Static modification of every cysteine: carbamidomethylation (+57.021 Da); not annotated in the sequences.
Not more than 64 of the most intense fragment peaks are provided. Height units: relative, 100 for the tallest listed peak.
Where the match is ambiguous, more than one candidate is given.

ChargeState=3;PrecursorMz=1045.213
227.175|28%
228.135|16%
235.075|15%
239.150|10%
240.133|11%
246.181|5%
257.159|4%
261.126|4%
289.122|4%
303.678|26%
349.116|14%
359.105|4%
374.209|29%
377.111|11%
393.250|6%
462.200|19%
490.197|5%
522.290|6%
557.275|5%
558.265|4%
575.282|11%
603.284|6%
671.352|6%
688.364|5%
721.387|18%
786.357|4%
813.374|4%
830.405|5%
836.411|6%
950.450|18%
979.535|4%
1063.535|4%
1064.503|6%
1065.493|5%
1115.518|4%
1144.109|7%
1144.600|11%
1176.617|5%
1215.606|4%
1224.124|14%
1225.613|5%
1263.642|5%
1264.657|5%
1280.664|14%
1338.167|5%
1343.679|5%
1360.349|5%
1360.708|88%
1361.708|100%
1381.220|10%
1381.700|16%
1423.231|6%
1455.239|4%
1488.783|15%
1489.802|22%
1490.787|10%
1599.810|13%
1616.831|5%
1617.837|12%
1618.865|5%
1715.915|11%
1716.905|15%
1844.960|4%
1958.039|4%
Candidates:
1. IIM[Oxidation]SNLCSEILQVQKPSLINDAQEFVK (high, 99%)
Modifications: oxidation on M3; Molecular formula: C137H229N35O44S2; Theoretical neutral mass: 3132.6199 Da; Bonds covered: 16 of 26; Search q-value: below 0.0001; Source protein: Ribonucleoside-diphosphate reductase (nrdE, A0AAX1K5T3); Measured neutral mass: 3132.617 Da; Residues the ladder does not order: S4-N5, C7-Q12, V13-Q14, A22-Q23, V26-K27
Peak annotations: 227.175 is b2+, 246.181 is y2+, 349.116 is internal M[Oxidation]SN, 374.209 is b3+, 377.111 is internal CSE, 393.250 is y3+, 462.200 is internal IM[Oxidation]SN, 490.197 is internal LCSE, 522.290 is y4+, 557.275 is b5-H2O+, 558.265 is b5-NH3+, 575.282 is b5+, 671.352 is b6-NH3+, 688.364 is b6+, 721.387 is y6+, 836.411 is y7+, 950.450 is y8+, 1063.535 is y9+, 1176.617 is y10+, 1263.642 is y11+, 1343.679 is y12-NH3+, 1360.708 is y12+, 1361.708 is y12+ isotope, 1488.783 is y13+, 1599.810 is y14-NH3+, 1715.915 is y15+, 1716.905 is y15+ isotope

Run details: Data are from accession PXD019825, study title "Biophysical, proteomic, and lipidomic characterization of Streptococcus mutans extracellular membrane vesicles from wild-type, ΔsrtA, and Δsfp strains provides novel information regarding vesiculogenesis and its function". The biological source of the sample is Streptococcus mutans serotype C. Protein cleavage by trypsin. Instrument used: Q Exactive HF.